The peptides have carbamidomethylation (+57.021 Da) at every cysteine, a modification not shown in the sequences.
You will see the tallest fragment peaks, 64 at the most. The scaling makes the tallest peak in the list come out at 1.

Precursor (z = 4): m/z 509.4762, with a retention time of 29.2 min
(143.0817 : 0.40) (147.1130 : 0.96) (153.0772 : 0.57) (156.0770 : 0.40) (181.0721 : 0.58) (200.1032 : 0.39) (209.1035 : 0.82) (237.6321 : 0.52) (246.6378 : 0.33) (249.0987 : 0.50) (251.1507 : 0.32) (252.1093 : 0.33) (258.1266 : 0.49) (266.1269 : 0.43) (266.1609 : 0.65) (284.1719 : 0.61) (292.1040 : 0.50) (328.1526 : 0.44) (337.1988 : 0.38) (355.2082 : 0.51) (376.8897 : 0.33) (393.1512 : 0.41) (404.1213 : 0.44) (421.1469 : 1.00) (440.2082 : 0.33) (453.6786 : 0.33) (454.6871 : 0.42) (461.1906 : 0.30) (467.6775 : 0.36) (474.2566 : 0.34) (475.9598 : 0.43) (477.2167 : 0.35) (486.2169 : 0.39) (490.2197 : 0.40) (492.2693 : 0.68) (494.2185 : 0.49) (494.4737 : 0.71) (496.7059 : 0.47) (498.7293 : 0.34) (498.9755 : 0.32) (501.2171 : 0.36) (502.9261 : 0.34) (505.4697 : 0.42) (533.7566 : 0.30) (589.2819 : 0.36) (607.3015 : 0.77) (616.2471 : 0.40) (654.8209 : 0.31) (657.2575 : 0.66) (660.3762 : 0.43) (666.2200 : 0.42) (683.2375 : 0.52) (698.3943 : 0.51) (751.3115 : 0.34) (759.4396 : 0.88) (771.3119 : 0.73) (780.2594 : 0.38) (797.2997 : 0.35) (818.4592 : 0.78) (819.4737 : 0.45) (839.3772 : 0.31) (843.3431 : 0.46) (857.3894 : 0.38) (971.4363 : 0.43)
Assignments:
147.1130 → y1
284.1719 → y2
355.2082 → y3
492.2693 → y4
246.6378 → y4^2+
607.3015 → y5
857.3894 → y7
971.4363 → y8
486.2169 → y8^2+
181.0721 → b1
266.1609 → y2-H2O
337.1988 → y3-H2O
474.2566 → y4-H2O
589.2819 → y5-H2O
839.3772 → y7-H2O
477.2167 → y8-H2O^2+
533.7566 → y9-H2O^2+
292.1040 → b2-NH3
421.1469 → b3-NH3
683.2375 → b5-NH3
467.6775 → b7-NH3^2+
153.0772 → a1
461.1906 → int(DHAH)
Interpretation: (carb)-HQEFDNHINSYDHAHK
Confidence in the match: 99%
Mods: carbamylation on the N-terminus
Molecular formula: C87H119N29O29
Share of listed intensity explained: 38%
Bonds covered: 8 of 15
Order not fixed by the main ion series: Q2-I8, S10-Y11

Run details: Sample origin: Homo sapiens. Recorded for this sample: strain: U2OS; treatment: hydroxyurea; time: 24 h; extract: His10-SUMO-2 conjugate purification (denaturing). The protease here was trypsin. Tandem mass spectra were obtained by HCD.